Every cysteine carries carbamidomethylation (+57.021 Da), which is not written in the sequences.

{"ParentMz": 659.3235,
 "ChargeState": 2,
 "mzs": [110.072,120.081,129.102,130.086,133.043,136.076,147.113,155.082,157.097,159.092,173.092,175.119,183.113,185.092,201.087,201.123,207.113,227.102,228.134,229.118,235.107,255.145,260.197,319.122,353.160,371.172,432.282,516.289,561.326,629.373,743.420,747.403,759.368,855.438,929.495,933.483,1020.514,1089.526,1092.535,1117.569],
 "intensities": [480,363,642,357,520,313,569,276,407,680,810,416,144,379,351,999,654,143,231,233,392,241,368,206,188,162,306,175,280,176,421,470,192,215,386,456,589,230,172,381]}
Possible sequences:
- DICWNLNNIR (prob. 98%)
PTMs: only the fixed ones | Intensity explained: 28% | Backbone bonds with an ion: 6 of 9 | Order not shown by the fragments: D1-I2, N7-I9
What each peak is: a2 = 201.123 | imm(W) = 159.092 | imm(C(cam)) = 133.043 | y6 = 743.420 | y1 = 175.119 | y7 = 929.495 | b2 = 229.118 | y8 = 1089.526 | y5 = 629.373 | y4 = 516.289
Another precursor seems to contribute: AEPSWWETALK (2+), giving y1 = 147.113 | b2 = 201.087 | y2 = 260.197 | y4 = 432.282 | y5 = 561.326 | y6 = 747.403 | y7 = 933.483 | y8 = 1020.514 | y9 = 1117.569

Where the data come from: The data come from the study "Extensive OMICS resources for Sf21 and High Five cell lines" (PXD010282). Organisms in this study: Spodoptera frugiperda and Trichoplusia ni. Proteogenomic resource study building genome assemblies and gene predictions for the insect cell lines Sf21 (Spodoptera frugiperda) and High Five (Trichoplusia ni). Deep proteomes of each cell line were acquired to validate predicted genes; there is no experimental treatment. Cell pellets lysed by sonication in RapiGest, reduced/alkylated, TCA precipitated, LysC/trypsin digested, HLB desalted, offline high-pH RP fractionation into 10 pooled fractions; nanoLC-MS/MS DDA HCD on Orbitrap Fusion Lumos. Digestion protease: trypsin. Peaks come from MaxQuant's processed lists, in which most multiply charged fragments are given as 1+.